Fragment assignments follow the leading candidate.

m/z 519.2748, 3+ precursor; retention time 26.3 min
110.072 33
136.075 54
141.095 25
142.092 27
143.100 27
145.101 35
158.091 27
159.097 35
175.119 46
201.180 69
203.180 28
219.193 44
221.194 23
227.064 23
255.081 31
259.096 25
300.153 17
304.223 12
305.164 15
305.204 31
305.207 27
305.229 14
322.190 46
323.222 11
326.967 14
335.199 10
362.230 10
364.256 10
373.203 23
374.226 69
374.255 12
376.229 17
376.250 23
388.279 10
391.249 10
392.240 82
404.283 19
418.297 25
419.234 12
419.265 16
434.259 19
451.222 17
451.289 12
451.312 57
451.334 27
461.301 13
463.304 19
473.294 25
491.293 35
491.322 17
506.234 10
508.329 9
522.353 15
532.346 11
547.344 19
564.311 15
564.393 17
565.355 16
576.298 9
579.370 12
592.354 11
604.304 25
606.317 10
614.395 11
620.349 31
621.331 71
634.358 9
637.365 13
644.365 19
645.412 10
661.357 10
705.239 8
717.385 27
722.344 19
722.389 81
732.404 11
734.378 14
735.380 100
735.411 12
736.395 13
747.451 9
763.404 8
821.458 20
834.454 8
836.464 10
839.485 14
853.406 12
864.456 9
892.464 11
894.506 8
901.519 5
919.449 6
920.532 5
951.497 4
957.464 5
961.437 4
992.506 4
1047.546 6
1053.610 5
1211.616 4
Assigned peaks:
y1 175.119
y2 322.190
y3 451.222
y4 564.311
y5 621.331
y6 722.389
y7 821.458
b1 392.240
b2 491.322
b3 620.349
b4 735.380
b5 834.454
b7 992.506
y1-17 158.091
y2-17 305.164
y5-17 604.304
y8-17 919.449
y9-18 1047.546
b2-18 473.294
b4-18 717.385
a1 364.256
a2 463.304
a3 592.354
int GIE 300.153
intact tag 305.207
b4 13C 736.395
Best candidate: (+304.21)-SVEDVTGIEFR
Conf.: almost certain
Monoisotopic mass: 1554.8196 Da; Error: -11.0 ppm; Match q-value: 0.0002; Organism: Arachis hypogaea; Stretches of unproven order: none

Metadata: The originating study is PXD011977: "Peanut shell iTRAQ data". Sample origin: Arachis hypogaea. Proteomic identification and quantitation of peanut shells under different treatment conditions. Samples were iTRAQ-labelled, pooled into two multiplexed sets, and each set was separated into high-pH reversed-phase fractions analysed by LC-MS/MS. The sample: run type: fraction series; material: shell; extract: high-pH reversed-phase peptide fraction; itraq channels: mixed treatment conditions. Peptides were produced with trypsin as the protease. Recorded on TripleTOF 5600.